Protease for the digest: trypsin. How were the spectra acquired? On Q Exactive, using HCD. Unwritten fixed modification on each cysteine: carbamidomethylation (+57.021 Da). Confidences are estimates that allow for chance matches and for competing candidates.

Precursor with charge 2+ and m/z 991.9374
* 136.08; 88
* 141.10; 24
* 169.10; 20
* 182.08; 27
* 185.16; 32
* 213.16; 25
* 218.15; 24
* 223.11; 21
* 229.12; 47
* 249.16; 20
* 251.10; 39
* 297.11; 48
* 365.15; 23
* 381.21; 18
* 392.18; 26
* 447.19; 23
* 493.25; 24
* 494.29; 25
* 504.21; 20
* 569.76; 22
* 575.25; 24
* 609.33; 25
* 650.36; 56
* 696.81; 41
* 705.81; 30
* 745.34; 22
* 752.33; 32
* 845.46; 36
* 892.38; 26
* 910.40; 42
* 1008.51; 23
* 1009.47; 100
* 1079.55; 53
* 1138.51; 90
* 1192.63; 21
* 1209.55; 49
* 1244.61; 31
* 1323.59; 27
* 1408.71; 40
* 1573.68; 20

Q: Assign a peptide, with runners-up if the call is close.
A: ANHGLSGDSAVEANSYLDY
Match confidence: 99%
Close rivals: none close

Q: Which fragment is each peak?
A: Y immonium 136.08, y1 182.08, int SY-CO 223.11, int VE 229.12, int SY 251.10, y2 297.11, int NSY 365.15, y3-H2O 392.18, b10-NH3 2+ 447.19, b5 493.25, b12 2+ 569.76, b15-H2O 2+ 696.81, b15 2+ 705.81, b8 752.33, b10-H2O 892.38, b10 910.40, b11 1009.47, b12 1138.51, b13 1209.55, b14 1323.59, b16 1573.68

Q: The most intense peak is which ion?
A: The ion b11 gives the peak at m/z 1009.47; it corresponds to the first 11 residues (ANHGLSGDSAV), charge 1+.

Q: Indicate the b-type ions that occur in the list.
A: b5, b8, b10, b11, b12, b13, b14, b15 and b16.